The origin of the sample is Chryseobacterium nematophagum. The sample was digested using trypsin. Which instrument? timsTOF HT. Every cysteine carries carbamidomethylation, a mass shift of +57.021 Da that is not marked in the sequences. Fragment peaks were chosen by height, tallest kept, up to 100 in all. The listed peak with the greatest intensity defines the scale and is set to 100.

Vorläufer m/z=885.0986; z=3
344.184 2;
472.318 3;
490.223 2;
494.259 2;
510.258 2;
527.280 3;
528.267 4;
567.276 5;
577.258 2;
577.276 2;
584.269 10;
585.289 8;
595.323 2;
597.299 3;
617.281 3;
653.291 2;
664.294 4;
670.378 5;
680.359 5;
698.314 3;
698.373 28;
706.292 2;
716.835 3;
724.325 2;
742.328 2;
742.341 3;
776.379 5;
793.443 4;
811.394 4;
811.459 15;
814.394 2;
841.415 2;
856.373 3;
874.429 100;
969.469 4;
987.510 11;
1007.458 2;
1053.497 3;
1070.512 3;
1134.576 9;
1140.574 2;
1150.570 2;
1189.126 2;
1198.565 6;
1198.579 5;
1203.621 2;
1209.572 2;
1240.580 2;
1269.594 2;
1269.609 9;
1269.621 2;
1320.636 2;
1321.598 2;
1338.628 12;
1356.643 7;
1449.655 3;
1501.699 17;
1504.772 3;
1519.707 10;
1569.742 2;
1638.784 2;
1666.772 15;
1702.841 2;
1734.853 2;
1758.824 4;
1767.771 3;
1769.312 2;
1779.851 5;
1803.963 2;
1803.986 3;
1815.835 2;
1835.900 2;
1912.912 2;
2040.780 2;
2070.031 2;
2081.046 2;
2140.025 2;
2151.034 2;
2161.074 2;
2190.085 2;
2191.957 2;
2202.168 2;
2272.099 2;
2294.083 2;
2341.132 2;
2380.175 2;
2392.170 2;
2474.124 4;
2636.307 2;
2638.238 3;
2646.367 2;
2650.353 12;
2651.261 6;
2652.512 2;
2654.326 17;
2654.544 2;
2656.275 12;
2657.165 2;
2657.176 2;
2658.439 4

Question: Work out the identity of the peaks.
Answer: 874.429 [y8] | 1501.699 [b17-H2O] | 1666.772 [b18] | 1338.628 [b16-H2O] | 987.510 [y9] | 584.269 [b6] | 1519.707 [b17] | 1269.609 [b15] | 1134.576 [y10] | 1356.643 [b16] | 1198.565 [b14] | 1779.851 [b19] | 969.469 [b11] | 664.294 [y6] | 1053.497 [b12-NH3] | 856.373 [b10] | 742.341 [b8] | 1070.512 [b12] | 653.291 [b7-H2O] | 577.258 [y5] | 1140.574 [y23^2+] | 2070.031 [y21] | 724.325 [b8-H2O] | 490.223 [y4] | 1638.784 [a18] | 494.259 [y9^2+] | 1269.621 [y26^2+]

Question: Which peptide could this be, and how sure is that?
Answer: DSNGPISAGGITAGASYFIPLSSEGER - 99%

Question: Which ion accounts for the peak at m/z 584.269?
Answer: m/z: 584.269 | Ion: b6 | Description: the first 6 residues (DSNGPI), charge 1+

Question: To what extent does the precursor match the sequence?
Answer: The calculated value is m/z 885.0962, and the resulting error is +2.7 ppm.

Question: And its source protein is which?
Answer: Type IX secretion system membrane protein PorP/SprF (D1632_05115, A0A3M7LFM6), residues 89 to 115; number of other genes with the same peptide: 1.